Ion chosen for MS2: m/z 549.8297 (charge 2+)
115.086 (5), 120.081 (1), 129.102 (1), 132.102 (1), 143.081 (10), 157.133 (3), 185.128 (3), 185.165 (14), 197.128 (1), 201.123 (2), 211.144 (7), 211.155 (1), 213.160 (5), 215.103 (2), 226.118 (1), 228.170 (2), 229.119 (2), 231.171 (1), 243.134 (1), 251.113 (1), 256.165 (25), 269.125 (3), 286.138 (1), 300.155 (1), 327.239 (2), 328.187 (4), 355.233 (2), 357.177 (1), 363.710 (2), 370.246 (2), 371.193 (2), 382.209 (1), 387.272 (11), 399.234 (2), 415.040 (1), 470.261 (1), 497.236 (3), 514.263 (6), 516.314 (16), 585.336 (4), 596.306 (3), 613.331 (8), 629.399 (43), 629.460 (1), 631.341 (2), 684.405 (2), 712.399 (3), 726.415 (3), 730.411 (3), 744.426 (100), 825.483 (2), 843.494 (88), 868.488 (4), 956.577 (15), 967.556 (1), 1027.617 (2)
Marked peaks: a2+ (115.09) | y1+ (132.10) | b2+ (143.08) | AI-CO internal (157.13) | AI internal (185.13) | DL-CO internal (201.12) | y2-H2O+ (213.16) | VD internal (215.10) | a3+ (228.17) | DL internal (229.12) | y2+ (231.17) | LE internal (243.13) | b3+ (256.17) | a4+ (327.24) | IVD internal (328.19) | b4+ (355.23) | y6-H2O++ (363.71) | y3-NH3+ (370.25) | y3+ (387.27) | LER internal (399.23) | b5+ (470.26) | DLER internal (514.26) | y4+ (516.31) | y5+ (629.40) | y6-H2O+ (726.42) | y6+ (744.43) | y7-H2O+ (825.48) | y7+ (843.49) | b8+ (868.49) | y8+ (956.58) | b9+ (967.56) | y9+ (1027.62)
Best candidate: AAIVDLERVL, almost certain, 99%
Calculated monoisotopic mass: 1097.6445 Da; Error: +0.4 ppm; Matched intensity: 84%; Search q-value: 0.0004; Protein's organism: Caenorhabditis elegans; Residues whose order the peaks leave open: none

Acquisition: Organism(s): Caenorhabditis elegans. The sample: strain: syp-4::ha(ie29); gfp::cosa-1(meIs8); genotype: HA-tagged SYP-4, GFP-tagged COSA-1; material: meiotic nuclei from germline; time: young adult (48 hours after L1); medium: peptone-enriched nematode growth medium with E. coli OP50; treatment: bait: anti-HA antibody (SYP-4::HA); extract: anti-HA immunoprecipitation, in-gel digestion. Digest: chymotrypsin.